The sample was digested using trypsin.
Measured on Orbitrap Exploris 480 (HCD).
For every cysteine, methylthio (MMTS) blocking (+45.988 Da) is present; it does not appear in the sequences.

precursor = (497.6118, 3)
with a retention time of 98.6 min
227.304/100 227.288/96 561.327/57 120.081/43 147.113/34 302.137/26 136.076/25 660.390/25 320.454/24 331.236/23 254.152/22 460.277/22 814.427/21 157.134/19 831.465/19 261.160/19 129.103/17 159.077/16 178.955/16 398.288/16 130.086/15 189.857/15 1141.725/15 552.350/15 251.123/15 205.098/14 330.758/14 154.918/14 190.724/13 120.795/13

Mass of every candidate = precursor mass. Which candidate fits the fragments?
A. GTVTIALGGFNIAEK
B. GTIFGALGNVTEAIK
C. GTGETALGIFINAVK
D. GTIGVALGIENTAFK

B, that is, GTIFGALGNVTEAIK.

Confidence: 99%
Ions assigned: 147.113: y1 | 331.236: y3 | 460.277: y4 | 561.327: y5 | 660.390: y6 | 831.465: y8 | 159.077: b2 | 129.103: y1-H2O | 130.086: y1-NH3 | 814.427: y8-NH3 | 254.152: b3-H2O | 302.137: internal TEA | 120.081: imm F